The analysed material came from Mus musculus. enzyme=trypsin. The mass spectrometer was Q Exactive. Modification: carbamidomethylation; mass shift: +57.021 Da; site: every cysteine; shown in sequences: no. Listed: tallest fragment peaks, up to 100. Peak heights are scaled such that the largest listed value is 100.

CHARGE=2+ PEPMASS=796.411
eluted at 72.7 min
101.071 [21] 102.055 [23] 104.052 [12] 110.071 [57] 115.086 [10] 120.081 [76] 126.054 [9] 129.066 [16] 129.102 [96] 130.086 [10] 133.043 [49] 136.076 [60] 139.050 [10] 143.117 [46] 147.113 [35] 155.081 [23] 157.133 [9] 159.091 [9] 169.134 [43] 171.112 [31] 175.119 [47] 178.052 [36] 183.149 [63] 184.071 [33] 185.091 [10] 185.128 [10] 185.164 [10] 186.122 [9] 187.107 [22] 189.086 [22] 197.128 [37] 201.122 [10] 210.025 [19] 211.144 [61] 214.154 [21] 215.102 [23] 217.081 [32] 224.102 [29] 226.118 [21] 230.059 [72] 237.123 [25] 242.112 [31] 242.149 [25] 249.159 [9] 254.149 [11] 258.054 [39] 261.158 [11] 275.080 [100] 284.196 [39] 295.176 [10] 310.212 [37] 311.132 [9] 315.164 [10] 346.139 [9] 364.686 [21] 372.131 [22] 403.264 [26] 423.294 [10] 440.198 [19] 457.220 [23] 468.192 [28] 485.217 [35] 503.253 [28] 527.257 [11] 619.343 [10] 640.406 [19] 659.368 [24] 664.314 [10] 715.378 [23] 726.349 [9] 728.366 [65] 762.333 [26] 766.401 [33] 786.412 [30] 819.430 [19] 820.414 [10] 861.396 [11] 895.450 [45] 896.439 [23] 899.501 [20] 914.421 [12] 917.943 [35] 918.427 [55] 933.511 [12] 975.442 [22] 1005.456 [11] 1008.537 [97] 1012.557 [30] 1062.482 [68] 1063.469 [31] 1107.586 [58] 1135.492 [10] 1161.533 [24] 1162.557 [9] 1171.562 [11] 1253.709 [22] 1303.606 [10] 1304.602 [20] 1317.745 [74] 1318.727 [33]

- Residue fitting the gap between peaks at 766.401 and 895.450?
  The residue mass of glutamate (E) is 129.043, which matches the gap of 129.049.

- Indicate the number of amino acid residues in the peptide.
  14 residues in total.

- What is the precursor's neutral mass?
  By the relation M = (m/z − 1.00728) × 2, M is 1590.807 Da.

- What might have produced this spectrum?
  CNPLVLEFTDAGKK
Match probability: 0.99

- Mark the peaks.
  y1 at 147.11, y4 at 403.26, y6 at 619.34, y7 at 766.40, y8 at 895.45, y9 at 1008.54, y10 at 1107.59, y12 at 1317.75, y12^2 at 659.37, b2 at 275.08, b3 at 372.13, b4 at 485.22, y1-H2O at 129.10, y1-NH3 at 130.09, b2-NH3 at 258.05, b4-NH3 at 468.19, b10-H2O at 1171.56, a1 at 133.04, a4 at 457.22, int. PLV at 310.21, int. PLVL at 423.29, imm(E) at 102.06, imm(F) at 120.08

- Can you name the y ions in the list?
  y1, y4, y6, y7, y8, y9, y10 and y12.

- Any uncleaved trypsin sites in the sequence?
  Missed cleavages: 1; C-terminal to K13.